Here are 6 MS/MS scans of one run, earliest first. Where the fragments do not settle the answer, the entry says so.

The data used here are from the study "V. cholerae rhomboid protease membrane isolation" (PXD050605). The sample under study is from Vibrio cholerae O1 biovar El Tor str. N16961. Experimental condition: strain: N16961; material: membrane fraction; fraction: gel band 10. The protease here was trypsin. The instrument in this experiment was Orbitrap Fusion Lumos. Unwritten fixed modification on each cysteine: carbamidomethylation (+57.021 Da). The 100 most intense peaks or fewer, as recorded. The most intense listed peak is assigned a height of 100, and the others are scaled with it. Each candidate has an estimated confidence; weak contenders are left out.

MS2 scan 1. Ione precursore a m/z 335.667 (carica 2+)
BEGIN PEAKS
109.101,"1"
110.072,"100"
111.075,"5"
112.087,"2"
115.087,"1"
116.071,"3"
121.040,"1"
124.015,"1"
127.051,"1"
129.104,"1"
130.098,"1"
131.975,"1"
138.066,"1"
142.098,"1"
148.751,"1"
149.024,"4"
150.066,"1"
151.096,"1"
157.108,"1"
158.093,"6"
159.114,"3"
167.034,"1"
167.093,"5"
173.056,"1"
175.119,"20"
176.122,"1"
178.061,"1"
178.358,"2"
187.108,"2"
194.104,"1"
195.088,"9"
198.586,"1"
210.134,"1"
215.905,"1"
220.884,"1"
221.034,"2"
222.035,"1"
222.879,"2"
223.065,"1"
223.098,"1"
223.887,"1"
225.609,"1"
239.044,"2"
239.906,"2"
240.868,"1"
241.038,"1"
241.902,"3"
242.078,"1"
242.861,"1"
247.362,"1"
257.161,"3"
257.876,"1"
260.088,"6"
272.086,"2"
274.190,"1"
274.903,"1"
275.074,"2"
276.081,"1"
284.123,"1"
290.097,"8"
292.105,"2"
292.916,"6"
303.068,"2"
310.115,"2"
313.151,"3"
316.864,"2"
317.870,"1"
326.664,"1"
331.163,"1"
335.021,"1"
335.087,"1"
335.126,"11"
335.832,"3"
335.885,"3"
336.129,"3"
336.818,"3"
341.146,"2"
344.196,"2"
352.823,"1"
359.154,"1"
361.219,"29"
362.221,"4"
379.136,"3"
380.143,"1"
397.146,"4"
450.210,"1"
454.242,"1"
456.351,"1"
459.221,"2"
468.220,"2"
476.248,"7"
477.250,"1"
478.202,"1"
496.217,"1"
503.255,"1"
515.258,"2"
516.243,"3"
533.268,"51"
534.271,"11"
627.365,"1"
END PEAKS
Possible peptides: none found

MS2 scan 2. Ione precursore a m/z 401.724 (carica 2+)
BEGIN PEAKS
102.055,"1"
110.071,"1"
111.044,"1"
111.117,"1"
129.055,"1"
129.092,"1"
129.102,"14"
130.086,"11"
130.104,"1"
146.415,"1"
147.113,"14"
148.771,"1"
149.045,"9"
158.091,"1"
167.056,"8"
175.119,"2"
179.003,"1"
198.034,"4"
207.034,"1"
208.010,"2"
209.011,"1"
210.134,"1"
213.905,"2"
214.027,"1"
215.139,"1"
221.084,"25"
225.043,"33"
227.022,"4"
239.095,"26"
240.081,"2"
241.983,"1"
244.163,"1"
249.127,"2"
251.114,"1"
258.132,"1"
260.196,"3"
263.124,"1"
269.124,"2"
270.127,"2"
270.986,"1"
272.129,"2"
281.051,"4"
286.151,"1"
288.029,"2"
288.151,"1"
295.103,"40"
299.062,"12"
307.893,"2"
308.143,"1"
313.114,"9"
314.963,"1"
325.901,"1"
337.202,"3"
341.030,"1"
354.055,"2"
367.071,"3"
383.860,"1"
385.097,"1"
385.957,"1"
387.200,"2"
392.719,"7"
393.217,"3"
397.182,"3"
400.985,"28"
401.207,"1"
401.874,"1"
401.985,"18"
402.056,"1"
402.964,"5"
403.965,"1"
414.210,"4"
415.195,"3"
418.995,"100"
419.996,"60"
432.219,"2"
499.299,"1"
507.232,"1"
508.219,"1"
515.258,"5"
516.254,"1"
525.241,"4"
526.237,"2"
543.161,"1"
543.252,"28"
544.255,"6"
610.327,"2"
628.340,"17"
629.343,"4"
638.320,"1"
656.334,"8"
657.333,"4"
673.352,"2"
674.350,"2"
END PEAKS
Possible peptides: unidentified

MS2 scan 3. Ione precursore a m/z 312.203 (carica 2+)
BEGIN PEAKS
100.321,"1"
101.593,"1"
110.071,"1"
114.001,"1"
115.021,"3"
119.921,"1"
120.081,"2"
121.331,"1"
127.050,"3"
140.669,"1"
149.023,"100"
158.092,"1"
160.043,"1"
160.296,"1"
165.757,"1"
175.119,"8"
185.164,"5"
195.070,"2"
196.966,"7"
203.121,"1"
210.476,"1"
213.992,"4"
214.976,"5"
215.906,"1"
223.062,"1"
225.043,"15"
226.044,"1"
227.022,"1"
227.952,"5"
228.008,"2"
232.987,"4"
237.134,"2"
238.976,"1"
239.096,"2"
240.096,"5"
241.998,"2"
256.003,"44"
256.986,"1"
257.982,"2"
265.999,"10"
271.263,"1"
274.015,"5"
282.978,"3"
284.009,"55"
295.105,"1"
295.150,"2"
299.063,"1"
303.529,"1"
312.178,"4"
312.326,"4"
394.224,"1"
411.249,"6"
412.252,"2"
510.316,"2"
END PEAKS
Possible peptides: no confident match

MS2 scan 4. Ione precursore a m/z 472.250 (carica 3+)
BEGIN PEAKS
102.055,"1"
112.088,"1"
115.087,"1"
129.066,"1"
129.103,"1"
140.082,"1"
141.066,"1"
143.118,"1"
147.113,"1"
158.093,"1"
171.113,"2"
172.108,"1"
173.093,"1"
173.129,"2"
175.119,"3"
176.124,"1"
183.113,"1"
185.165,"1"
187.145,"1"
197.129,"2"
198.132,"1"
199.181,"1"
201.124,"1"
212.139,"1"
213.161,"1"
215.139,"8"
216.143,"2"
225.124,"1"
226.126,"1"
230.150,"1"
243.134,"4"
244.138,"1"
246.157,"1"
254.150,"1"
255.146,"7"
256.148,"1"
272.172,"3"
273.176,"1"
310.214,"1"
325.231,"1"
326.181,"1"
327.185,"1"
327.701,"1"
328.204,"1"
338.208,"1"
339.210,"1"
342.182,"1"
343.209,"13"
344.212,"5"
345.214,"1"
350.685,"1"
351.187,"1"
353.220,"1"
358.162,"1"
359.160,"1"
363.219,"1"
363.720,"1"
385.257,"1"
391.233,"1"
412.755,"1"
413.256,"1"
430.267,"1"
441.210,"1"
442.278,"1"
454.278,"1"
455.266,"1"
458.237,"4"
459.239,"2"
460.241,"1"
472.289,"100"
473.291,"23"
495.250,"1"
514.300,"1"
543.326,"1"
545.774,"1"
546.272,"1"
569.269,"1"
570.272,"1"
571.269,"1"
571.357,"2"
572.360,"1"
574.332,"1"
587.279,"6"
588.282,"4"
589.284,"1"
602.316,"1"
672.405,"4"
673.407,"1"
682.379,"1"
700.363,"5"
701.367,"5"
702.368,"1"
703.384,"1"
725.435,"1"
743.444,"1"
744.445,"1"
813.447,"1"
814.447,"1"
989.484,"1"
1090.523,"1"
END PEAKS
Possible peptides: unidentified
Some peaks fit a peptide that may have been co-isolated: ELLEDPAR, 2+, precursor 471.75. Ions: y1 175.119, b2 243.134, y2 246.157, y3 343.209, y4 458.237, y5 587.279, y6 700.363, y7 813.447

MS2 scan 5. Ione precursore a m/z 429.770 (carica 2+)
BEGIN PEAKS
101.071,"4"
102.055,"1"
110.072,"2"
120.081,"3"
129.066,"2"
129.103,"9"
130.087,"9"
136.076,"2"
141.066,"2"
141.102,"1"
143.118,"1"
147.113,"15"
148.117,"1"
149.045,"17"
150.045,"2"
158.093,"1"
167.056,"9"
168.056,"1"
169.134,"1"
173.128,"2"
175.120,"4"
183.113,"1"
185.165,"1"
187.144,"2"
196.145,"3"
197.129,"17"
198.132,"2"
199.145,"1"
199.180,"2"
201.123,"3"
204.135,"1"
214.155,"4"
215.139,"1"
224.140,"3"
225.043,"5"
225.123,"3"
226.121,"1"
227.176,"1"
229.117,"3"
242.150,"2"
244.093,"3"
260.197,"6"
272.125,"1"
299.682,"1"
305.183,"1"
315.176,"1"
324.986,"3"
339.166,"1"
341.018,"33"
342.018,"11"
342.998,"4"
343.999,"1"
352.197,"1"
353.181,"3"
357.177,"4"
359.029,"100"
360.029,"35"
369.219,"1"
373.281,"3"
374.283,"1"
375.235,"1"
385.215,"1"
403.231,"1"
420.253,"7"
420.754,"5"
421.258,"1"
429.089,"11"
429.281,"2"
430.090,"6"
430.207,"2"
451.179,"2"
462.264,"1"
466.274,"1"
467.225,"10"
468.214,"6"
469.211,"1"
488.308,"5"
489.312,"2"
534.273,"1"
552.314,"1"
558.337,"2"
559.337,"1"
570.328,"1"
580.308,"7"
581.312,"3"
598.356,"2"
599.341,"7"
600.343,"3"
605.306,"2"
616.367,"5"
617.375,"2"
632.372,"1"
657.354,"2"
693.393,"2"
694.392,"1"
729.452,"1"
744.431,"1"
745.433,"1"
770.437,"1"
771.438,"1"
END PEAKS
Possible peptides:
1) IDIVITGK (prob. 75%)
Labelled peaks:
| m/z | ion |
|---|---|
| 147.113 | y1 |
| 204.135 | y2 |
| 305.183 | y3 |
| 745.433 | y7 |
| 229.117 | b2 |
| 129.103 | y1-H2O |
| 130.087 | y1-NH3 |
| 201.123 | a2 |
| 148.117 | y1 isotope |

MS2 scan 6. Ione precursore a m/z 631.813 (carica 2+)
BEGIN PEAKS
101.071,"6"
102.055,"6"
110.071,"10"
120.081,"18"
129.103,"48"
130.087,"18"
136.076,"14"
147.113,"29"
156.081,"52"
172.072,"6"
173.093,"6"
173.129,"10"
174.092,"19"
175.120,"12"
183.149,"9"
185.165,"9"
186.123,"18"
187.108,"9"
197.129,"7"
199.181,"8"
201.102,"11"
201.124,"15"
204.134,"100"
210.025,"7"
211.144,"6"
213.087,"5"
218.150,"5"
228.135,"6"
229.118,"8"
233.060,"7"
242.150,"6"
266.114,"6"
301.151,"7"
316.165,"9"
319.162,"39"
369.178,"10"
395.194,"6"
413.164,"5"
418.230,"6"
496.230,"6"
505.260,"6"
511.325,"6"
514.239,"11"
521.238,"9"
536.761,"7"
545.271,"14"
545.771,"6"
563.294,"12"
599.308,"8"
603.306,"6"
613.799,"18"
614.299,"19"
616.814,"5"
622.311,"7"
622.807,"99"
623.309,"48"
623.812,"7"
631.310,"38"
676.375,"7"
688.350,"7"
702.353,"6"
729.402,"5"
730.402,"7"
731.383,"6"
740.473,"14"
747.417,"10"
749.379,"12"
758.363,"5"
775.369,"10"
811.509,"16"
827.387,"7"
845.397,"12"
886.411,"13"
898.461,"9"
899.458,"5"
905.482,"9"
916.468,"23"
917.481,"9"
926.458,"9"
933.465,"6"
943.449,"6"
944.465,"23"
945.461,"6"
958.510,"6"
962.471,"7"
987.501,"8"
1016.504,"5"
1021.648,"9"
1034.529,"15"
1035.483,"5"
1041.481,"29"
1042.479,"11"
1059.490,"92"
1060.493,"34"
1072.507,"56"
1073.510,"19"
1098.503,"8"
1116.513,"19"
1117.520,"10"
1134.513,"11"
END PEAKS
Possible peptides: unknown